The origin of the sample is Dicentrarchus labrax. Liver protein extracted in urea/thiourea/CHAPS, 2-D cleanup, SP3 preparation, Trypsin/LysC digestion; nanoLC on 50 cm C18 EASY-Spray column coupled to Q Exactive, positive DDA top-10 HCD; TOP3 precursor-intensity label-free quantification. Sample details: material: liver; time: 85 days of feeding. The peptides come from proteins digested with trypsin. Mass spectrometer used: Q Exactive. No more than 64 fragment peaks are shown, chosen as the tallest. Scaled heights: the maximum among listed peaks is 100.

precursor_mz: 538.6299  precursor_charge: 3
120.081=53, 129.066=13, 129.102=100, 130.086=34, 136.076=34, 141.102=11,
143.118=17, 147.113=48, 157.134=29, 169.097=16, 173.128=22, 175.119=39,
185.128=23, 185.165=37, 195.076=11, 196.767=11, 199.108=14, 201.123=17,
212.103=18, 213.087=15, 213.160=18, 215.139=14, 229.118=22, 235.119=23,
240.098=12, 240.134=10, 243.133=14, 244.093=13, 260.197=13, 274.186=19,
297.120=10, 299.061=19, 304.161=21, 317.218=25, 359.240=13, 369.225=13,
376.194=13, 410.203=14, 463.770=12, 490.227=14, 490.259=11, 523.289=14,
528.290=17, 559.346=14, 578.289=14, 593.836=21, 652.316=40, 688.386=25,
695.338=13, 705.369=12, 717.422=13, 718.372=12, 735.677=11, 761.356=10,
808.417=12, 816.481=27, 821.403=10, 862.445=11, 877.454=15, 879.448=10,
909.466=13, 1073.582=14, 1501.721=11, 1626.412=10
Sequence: QEAVIEQKEEIGLK, firm
Modifications: none
Molecular formula: C70H120N18O25
Precursor error: +0.4 ppm
Matched intensity: 33%
Cleavages seen: 8 of 13
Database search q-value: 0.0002
From protein: Starch-binding domain-containing protein 1 (stbd1, A0A8C4GWW7)
Measured neutral mass: 1612.868 Da
Fragment assignments:
129.102  y1-H2O
130.086  y1-NH3
147.113  y1
240.098  b2-H2O
260.197  y2
317.218  y3
410.203  b4-H2O
463.770  y8-H2O²⁺
523.289  b5-H2O
528.290  y9-H2O²⁺
559.346  y5
593.836  y10²⁺
688.386  y6
816.481  y7
909.466  b8-NH3
1073.582  y9